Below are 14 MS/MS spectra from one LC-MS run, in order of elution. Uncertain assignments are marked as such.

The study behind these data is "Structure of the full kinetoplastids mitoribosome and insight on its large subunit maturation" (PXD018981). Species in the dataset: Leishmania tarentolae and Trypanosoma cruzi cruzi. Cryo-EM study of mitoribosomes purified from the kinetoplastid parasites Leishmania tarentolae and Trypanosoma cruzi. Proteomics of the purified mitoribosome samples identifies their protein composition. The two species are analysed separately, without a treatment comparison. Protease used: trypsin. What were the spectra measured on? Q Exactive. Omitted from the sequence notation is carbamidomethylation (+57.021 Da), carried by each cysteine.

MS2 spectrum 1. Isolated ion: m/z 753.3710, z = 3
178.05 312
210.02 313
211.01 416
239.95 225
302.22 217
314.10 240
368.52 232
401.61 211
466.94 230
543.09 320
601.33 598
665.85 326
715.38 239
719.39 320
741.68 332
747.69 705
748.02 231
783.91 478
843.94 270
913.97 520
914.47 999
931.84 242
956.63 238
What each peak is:
- y6, 719.39
- y10²⁺, 601.33
- y11²⁺ +E, 665.85
- y12²⁺ +V, 715.38
- y13²⁺ +H, 783.91
- y15²⁺ +PY, 913.97
- b3-NH3, 314.10
- precursor-NH3³⁺, 747.69
- y15²⁺ iso1, 914.47
Match: QDSTPYHVEPQEKPAYRGR
Probability correct: 90%
Next best: n/a
Intensity explained: 54%

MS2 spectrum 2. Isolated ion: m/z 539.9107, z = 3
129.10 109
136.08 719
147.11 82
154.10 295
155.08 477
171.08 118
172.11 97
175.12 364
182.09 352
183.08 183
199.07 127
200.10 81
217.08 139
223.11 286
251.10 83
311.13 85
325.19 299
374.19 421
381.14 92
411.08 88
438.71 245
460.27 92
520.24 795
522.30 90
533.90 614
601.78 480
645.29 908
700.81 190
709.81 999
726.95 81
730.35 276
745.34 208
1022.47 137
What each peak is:
- y1 +R, 175.12
- y3 +RE, 460.27
- y6²⁺ +SAE, 374.19
- y7²⁺ +E, 438.71
- y8²⁺ +Y, 520.24
- y9²⁺ +Y, 601.78
- y10²⁺ +S, 645.29
- y11²⁺ +E, 709.81
- y12²⁺ +A, 745.34
- b2 +QA, 200.10
- y6-NH3, 730.35
- y11-H2O²⁺, 700.81
- b2-H2O, 182.09
- b2-NH3, 183.08
- b3-H2O, 311.13
- a2, 172.11
- precursor-H2O³⁺, 533.90
- int(ES-H2O), 199.07
- int(ES), 217.08
- int(SY-CO), 223.11
- int(SY), 251.10
- imm Y, 136.08
Match: QAESYYESAERER
Probability correct: 99%
Next best: n/a
Intensity explained: 81%

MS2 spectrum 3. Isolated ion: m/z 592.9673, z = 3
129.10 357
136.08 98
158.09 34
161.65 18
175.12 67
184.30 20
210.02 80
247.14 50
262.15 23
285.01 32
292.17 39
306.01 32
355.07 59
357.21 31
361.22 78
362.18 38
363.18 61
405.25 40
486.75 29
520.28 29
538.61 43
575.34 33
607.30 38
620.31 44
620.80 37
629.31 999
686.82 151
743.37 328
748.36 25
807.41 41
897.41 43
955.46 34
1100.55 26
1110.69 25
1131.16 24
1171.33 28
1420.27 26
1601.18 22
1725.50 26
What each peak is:
- y1 +R, 175.12
- y2 +S, 262.15
- y3 +V, 361.22
- y8²⁺, 486.75
- y11²⁺ +PST, 629.31
- y12²⁺ +D, 686.82
- y13²⁺ +L, 743.37
- y14²⁺ +K, 807.41
- y14³⁺, 538.61
- b2 +YK, 292.17
- b3 +L, 405.25
- b4 +D, 520.28
- y1-NH3, 158.09
- y8-NH3, 955.46
- y11-H2O²⁺, 620.31
- y11-NH3²⁺, 620.80
- imm Y, 136.08
Match: YKLDPSTPRENDVSR
Probability correct: 99%
Next best: n/a
Intensity explained: 66%

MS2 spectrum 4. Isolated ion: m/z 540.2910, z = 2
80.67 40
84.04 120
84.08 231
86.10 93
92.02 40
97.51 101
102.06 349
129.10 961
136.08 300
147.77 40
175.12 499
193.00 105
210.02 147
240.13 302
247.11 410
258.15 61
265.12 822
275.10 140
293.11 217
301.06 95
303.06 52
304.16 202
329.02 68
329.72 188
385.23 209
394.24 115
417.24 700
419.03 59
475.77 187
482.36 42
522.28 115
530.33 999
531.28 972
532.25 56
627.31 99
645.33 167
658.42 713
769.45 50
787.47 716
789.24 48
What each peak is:
- y1 +R, 175.12
- y2 +E, 304.16
- y3 +L, 417.24
- y4 +L, 530.33
- y5 +K, 658.42
- y5²⁺, 329.72
- y6 +E, 787.47
- y6²⁺, 394.24
- y7²⁺ +Y, 475.77
- b2 +EY, 293.11
- y6-H2O, 769.45
- y6-H2O²⁺, 385.23
- b2-H2O, 275.10
- b5-H2O, 645.33
- a1, 102.06
- a2, 265.12
- precursor-H2O²⁺, 531.28
- int(EK-H2O), 240.13
- int(EK), 258.15
- imm E-H2O, 84.04
- imm K-NH3, 84.08
- imm L/I, 86.10
- imm Y, 136.08
Match: EYEKLLER
Probability correct: 99%
Next best: n/a
Intensity explained: 77%

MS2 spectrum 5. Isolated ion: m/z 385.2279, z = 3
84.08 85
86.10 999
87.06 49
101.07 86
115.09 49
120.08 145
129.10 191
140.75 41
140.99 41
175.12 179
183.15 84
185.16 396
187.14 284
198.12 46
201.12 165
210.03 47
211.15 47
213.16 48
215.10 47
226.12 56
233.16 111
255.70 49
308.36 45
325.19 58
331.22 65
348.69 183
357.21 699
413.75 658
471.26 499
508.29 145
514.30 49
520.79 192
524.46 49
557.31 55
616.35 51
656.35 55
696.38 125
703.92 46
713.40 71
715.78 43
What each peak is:
- y1 +R, 175.12
- y2 +R, 331.22
- y5 +GVE, 616.35
- y6 +P, 713.40
- y6²⁺, 357.21
- y7²⁺ +L, 413.75
- y8²⁺ +D, 471.26
- y9²⁺ +V, 520.79
- b2 +LV, 213.16
- y6-NH3, 696.38
- y6-NH3²⁺, 348.69
- a2, 185.16
- int(LP-CO), 183.15
- int(LP), 211.15
- int(VD), 215.10
- imm L/I, 86.10
Match: LVDLPGVERR
Probability correct: 99%
Next best: n/a
Intensity explained: 69%

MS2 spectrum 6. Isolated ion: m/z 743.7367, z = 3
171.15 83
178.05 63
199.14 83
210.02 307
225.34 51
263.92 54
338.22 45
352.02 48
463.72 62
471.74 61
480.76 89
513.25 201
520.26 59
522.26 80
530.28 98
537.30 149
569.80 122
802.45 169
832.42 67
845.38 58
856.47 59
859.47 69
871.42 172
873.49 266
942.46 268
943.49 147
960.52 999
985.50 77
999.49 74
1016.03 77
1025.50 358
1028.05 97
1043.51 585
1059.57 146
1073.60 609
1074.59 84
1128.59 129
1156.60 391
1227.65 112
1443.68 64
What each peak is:
- y7, 802.45
- y8 +A, 873.49
- y9 +S, 960.52
- y9²⁺, 480.76
- y10 +L, 1073.60
- y10²⁺, 537.30
- y20²⁺, 1016.03
- b2 +VV, 199.14
- b9, 871.42
- b10 +A, 942.46
- b10²⁺, 471.74
- b11 +T, 1043.51
- b11²⁺, 522.26
- b12 +I, 1156.60
- b20²⁺, 985.50
- y9-NH3, 943.49
- b11-H2O, 1025.50
- b11-H2O²⁺, 513.25
- b12-H2O²⁺, 569.80
- a2, 171.15
Match: VVGDRGTADATILSANTRGNLK
Probability correct: 90%
Next best: n/a
Intensity explained: 74%

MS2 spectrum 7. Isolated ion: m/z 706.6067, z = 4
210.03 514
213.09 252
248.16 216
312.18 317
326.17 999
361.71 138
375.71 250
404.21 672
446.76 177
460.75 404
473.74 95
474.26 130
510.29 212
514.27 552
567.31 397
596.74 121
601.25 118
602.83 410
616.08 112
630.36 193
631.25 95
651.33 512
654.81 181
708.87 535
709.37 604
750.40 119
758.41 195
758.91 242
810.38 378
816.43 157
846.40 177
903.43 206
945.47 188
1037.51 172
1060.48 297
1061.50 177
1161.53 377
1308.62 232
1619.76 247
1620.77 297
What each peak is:
- y2 +TK, 248.16
- y4 +PE, 474.26
- y5 +R, 630.36
- y7 +AD, 816.43
- y8 +E, 945.47
- y9 +D, 1060.48
- y10 +T, 1161.53
- y11 +F, 1308.62
- y11²⁺, 654.81
- y14 +PDV, 1619.76
- y14²⁺, 810.38
- y19²⁺, 1037.51
- b5, 514.27
- b6 +H, 651.33
- b6²⁺, 326.17
- b7 +V, 750.40
- b7²⁺, 375.71
- b8²⁺ +G, 404.21
- b9²⁺ +L, 460.75
- b10²⁺ +V, 510.29
- b11²⁺ +N, 567.31
- b12²⁺ +A, 602.83
- b14²⁺ +PD, 708.87
- b15²⁺ +V, 758.41
- int(PD), 213.09
- b14²⁺ iso1, 709.37
- b15²⁺ iso1, 758.91
- y14 iso1, 1620.77
Match: RTAANHVGLVNAPDVFTDEADRPETK
Probability correct: 99%
Next best: n/a
Intensity explained: 81%

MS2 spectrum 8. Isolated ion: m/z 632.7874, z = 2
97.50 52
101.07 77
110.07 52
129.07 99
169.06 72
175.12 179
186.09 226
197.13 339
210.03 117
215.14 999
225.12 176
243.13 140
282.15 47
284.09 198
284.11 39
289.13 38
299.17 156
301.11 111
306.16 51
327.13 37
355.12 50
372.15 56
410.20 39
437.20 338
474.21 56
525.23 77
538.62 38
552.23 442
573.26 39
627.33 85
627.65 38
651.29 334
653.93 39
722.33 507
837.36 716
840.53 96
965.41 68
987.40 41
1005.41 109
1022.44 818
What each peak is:
- y1 +R, 175.12
- y2 +M, 306.16
- y3 +M, 437.20
- y4 +D, 552.23
- y5 +V, 651.29
- y6 +A, 722.33
- y7 +D, 837.36
- y8 +Q, 965.41
- y9 +G, 1022.44
- b2 +EI, 243.13
- y2-NH3, 289.13
- y8-H2O²⁺, 474.21
- y9-NH3, 1005.41
- b2-H2O, 225.12
- b3-H2O, 282.15
- b4-H2O, 410.20
- b5-H2O, 525.23
- a2, 215.14
- int(GQ), 186.09
- int(IGQ), 299.17
- int(GQD), 301.11
- int(GQDA), 372.15
- imm Q, 101.07
Match: EIGQDAVDMMR
Probability correct: 99%
Next best: n/a
Intensity explained: 80%

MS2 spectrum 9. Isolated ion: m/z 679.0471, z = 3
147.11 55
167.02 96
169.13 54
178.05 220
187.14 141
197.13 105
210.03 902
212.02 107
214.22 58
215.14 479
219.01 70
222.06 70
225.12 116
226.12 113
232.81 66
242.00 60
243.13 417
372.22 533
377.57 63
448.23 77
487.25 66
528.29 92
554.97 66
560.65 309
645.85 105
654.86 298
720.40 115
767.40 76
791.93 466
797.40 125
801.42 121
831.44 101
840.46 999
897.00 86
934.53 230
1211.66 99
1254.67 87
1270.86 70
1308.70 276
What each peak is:
- y1 +K, 147.11
- y3 +PQ, 372.22
- y4 +D, 487.25
- y6 +WK, 801.42
- y13²⁺, 791.93
- y14²⁺ +P, 840.46
- y15²⁺ +L, 897.00
- b2 +EL, 243.13
- y14-H2O²⁺, 831.44
- b2-H2O, 225.12
- a2, 215.14
- int(PV-CO), 169.13
- int(PV), 197.13
- int(PQ), 226.12
Match: ELLPPVTKENIWKDPQK
Probability correct: 90%
Next best: n/a
Intensity explained: 49%

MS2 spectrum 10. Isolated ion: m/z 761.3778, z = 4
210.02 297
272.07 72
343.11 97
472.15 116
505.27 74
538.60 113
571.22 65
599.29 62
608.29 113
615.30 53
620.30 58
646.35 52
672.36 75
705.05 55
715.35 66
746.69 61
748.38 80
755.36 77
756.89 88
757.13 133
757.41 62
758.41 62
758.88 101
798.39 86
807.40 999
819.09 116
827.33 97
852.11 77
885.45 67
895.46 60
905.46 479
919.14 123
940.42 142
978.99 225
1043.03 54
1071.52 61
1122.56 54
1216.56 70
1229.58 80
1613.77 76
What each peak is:
- y5, 505.27
- y6 +D, 620.30
- y7 +K, 748.38
- y8 +H, 885.45
- y10 +GE, 1071.52
- y12 +SA, 1229.58
- y12²⁺, 615.30
- y15²⁺ +SSL, 758.88
- y16³⁺ +P, 538.60
- y18²⁺ +PV, 905.46
- y19²⁺ +F, 978.99
- y20²⁺ +K, 1043.03
- y24³⁺, 819.09
- y25³⁺ +V, 852.11
- b13²⁺, 715.35
- b15 +PS, 1613.77
- b15²⁺, 807.40
- b2-NH3, 272.07
- b3-NH3, 343.11
- b4-NH3, 472.15
- b5-NH3, 571.22
- b8-H2O, 827.33
- b9-H2O, 940.42
- b11-NH3, 1216.56
- b11-H2O²⁺, 608.29
- b15-H2O²⁺, 798.39
- precursor-H2O⁴⁺, 756.89
- precursor-NH3⁴⁺, 757.13
Match: QCAEVGEALKFPVPSSLSAGEHKDATASR
Probability correct: 99%
Next best: n/a
Intensity explained: 79%

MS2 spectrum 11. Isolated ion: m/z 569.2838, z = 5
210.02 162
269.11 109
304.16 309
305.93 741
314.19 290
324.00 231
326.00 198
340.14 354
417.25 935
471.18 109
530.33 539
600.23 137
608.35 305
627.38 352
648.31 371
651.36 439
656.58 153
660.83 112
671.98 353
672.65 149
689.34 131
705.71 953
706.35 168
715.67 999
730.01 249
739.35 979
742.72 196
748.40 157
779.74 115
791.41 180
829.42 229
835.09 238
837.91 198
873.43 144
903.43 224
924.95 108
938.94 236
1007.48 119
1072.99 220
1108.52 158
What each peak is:
- y2 +ER, 304.16
- y3 +I, 417.25
- y4 +L, 530.33
- y5 +P, 627.38
- y5²⁺, 314.19
- y15³⁺, 608.35
- y16³⁺ +E, 651.36
- y17³⁺ +Y, 705.71
- y18³⁺ +Q, 748.40
- y19³⁺ +E, 791.41
- y20³⁺ +M, 835.09
- b3 +AMH, 340.14
- b4 +M, 471.18
- b5 +E, 600.23
- b16³⁺, 672.65
- b17²⁺ +E, 1072.99
- b17³⁺, 715.67
- b18²⁺ +A, 1108.52
- b18³⁺, 739.35
- int(MH), 269.11
Match: AMHMEQYEALRQRELEEAPLIER
Probability correct: 99%
Next best: n/a
Intensity explained: 64%

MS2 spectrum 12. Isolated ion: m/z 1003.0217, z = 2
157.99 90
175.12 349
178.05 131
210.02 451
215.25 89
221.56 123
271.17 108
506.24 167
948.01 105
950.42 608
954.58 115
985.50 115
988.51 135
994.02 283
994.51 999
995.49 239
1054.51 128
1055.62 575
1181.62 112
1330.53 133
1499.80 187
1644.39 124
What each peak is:
- y1 +R, 175.12
- y10, 954.58
- y11 +T, 1055.62
- y15, 1499.80
- b4, 506.24
- b8, 950.42
- y2-NH3, 271.17
- precursor-H2O²⁺, 994.02
- precursor-NH3²⁺, 994.51
Match: RYGESLEDTIAASGPAVLR
Probability correct: 60%
Next best: another sequence or form (prob. 40%)

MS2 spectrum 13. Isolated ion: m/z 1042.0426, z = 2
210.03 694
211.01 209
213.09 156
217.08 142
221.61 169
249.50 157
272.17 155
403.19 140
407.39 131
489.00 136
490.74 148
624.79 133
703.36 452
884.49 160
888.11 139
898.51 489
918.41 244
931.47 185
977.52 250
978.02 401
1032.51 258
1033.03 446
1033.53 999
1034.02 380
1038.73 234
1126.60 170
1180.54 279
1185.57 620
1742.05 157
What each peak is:
- y2 +PR, 272.17
- y8, 898.51
- y14²⁺, 884.49
- y16²⁺ +GE, 977.52
- b9, 1185.57
- precursor-H2O²⁺, 1033.03
- precursor-NH3²⁺, 1033.53
- y16²⁺ iso1, 978.02
Match: EGERWWILDAKGEQLPR
Probability correct: 90%
Next best: n/a
Intensity explained: 43% | Protein: Putative ribosomal protein L13 (C3747_29g191, A0A2V2VUQ5) | Position in protein: 40-56

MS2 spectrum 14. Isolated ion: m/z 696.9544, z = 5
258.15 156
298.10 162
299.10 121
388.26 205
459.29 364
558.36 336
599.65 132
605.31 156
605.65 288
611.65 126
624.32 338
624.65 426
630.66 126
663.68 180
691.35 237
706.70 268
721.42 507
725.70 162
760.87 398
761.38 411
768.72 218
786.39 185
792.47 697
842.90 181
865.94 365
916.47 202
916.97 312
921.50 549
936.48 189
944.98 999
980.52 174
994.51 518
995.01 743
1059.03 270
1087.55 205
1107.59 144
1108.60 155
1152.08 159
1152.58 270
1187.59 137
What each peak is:
- y3 +LQK, 388.26
- y4 +A, 459.29
- y5 +V, 558.36
- y6 +Y, 721.42
- y7 +A, 792.47
- y8 +E, 921.50
- y9 +W, 1107.59
- b13²⁺, 760.87
- b15²⁺ +PL, 865.94
- b16²⁺ +T, 916.47
- b17²⁺ +G, 944.98
- b18²⁺ +V, 994.51
- b19²⁺ +E, 1059.03
- b20²⁺ +G, 1087.55
- b21²⁺ +E, 1152.08
- b22²⁺ +A, 1187.59
- y2-NH3, 258.15
- b17-NH3²⁺, 936.48
- b13²⁺ iso1, 761.38
- b16²⁺ iso1, 916.97
- b18²⁺ iso1, 995.01
- y9 iso1, 1108.60
- b21²⁺ iso1, 1152.58
Match: ELEERHGEIREAAPLTGVEGEAWEAYVALQK
Probability correct: 99%
Next best: n/a
Intensity explained: 70%